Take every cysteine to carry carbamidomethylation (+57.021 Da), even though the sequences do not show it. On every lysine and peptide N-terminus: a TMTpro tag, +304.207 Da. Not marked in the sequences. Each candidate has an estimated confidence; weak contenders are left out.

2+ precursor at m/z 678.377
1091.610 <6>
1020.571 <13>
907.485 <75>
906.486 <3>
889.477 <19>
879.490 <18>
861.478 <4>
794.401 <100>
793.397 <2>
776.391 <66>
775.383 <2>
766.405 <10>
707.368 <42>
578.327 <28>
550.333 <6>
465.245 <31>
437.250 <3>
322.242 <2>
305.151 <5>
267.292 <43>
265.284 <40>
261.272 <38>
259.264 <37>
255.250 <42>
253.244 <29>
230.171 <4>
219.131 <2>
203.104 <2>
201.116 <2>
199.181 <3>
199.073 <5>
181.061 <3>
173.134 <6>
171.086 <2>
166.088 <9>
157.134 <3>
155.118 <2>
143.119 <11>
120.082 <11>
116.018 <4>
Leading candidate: CIESLIAVF [0.99]
Formula: C56[13C]7H103N11[15N]2O17S
Explained intensity: 59%
Bond coverage: 8 of 8
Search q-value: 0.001
Observed mass: 1354.739 Da
Cleavage: one end was not made by the enzyme
Residues whose order the peaks leave open: none
Assigned peaks: Imm-F (120.082); y1 (166.088); a1 (437.250); b1 (465.245); a2 (550.333); b2 (578.327); b3 (707.368); a4 (766.405); b4-H2O (776.391); b4 (794.401); a5 (879.490); b5-H2O (889.477); b5 (907.485); b6 (1020.571); b7 (1091.610)

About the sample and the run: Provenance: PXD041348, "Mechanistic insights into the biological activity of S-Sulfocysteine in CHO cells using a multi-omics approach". The sample material stems from Cricetulus griseus. Sample details: run type: fraction series; strain: CHO-K1 GS; material: cells; extract: tryptic peptides, high pH reversed-phase fraction; fraction: fraction 3. Proteolytic enzyme: trypsin. Measurements were performed with timsTOF Pro as the instrument.